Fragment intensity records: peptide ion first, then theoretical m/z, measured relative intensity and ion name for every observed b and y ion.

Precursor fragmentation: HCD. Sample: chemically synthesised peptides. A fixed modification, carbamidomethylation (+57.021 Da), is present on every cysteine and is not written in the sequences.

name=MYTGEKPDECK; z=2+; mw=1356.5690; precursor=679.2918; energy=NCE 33
#mass,rel_int,Ion
147.113,19,y1
295.111,45,b2
307.143,49,y2
388.684,2,y6(2+)
396.159,14,b3
436.186,17,y3
453.180,2,b4
481.716,11,y8(2+)
532.240,83,y9(2+)
551.213,13,y4
582.223,10,b5
613.772,45,y10(2+)
648.266,100,y5
710.318,3,b6
776.361,32,y6
905.403,10,y7
922.398,12,b8
962.425,53,y8
1051.440,10,b9
1063.472,88,y9
1211.471,5,b10
1226.536,15,y10

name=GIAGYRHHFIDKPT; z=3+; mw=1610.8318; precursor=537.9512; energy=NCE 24
#mass,rel_int,Ion
171.113,25,b2
217.118,25,y2
242.150,5,b3
299.171,1,b4
345.213,6,y3
360.700,2,y6(2+)
378.201,2,b7(2+)
429.229,27,y7(2+)
446.730,26,b8(2+)
460.240,4,y4
497.759,2,y8(2+)
520.265,23,b9(2+)
573.324,12,y5
575.809,3,y9(2+)
576.807,6,b10(2+)
618.336,3,b6
634.320,11,b11(2+)
657.341,4,y10(2+)
685.852,28,y11(2+)
698.368,25,b12(2+)
720.393,13,y6
721.370,100,y12(2+)
755.395,14,b7
892.454,2,b8

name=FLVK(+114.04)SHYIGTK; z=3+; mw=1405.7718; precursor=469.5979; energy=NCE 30
#mass,rel_int,Ion
147.113,14,y1
248.160,5,y2
261.160,30,b2
305.182,18,y3
403.214,5,y7(2+)
418.266,10,y4
524.283,47,y8(2+)
573.817,100,y9(2+)
581.329,13,y5
630.359,28,y10(2+)
718.388,10,y6
805.420,41,y7
1047.558,10,y8